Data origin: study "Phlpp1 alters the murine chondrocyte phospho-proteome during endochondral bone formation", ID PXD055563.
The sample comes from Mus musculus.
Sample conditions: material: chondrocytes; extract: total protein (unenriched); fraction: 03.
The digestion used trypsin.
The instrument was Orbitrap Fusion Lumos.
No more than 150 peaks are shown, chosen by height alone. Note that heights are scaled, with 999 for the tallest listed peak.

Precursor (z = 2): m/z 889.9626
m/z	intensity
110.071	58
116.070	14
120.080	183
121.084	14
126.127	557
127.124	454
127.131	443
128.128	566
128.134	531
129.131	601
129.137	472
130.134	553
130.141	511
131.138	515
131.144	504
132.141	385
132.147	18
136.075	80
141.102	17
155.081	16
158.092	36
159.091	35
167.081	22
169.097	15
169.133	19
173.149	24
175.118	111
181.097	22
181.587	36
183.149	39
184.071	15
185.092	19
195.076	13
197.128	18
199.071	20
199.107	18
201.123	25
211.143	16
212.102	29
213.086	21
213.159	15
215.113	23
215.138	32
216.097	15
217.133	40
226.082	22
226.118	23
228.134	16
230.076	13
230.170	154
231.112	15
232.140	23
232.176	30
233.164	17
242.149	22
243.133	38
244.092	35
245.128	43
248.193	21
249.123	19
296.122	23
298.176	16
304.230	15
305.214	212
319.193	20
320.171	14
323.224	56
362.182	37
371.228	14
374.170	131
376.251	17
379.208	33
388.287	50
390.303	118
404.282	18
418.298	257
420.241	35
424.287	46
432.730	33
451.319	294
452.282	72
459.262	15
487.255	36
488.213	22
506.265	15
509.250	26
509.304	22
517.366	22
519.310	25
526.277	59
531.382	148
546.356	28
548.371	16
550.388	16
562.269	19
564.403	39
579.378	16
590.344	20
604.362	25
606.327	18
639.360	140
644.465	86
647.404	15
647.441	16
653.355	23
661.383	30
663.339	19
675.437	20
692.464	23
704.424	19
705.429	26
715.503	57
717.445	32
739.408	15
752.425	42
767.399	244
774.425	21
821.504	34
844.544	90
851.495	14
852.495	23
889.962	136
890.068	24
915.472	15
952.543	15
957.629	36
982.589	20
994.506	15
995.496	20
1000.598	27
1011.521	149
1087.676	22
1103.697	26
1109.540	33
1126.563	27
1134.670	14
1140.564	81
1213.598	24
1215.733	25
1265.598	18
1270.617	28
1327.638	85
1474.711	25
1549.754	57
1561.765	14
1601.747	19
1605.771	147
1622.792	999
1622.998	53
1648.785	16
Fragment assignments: 120.080 [Imm-F]; 121.084 [Imm-F isotope]; 126.127 [reporter ion]; 127.124 [reporter ion]; 127.131 [reporter ion]; 128.128 [reporter ion]; 128.134 [reporter ion]; 129.131 [reporter ion]; 129.137 [reporter ion]; 130.134 [reporter ion]; 130.141 [reporter ion]; 131.138 [reporter ion]; 131.144 [reporter ion]; 132.141 [reporter ion]; 132.147 [reporter ion]; 158.092 [y1-NH3]; 175.118 [y1]; 215.113 [y2-NH3]; 232.140 [y2]; 305.214 [whole tag]; 362.182 [y3-NH3]; 374.170 [internal-PFE]; 379.208 [y3]; 424.287 [a1]; 452.282 [b1]; 487.255 [internal-PFEI]; 488.213 [internal-NPFE]; 509.250 [y4-NH3]; 509.304 [b2]; 526.277 [y4]; 639.360 [y5]; 653.355 [b4]; 739.408 [a5]; 767.399 [b5]; 889.962 [parent++]; 915.472 [y7]; 995.496 [y8-NH3]; 1011.521 [b7]; 1109.540 [y9-NH3]; 1126.563 [y9]; 1140.564 [b8]; 1213.598 [y10]; 1270.617 [y11]; 1327.638 [y12]
Candidates:
1) (+304.21)-FGGSNPFEIFFGR, probability 99%
Modified residues: a TMTpro tag on the N-terminus; Calculated monoisotopic mass: 1777.9112 Da; Precursor error: -0.3 ppm; Backbone bonds with an ion: 12 of 12; Species: Mus musculus; Observed mass: 1777.911 Da; Specificity: one end was not made by the enzyme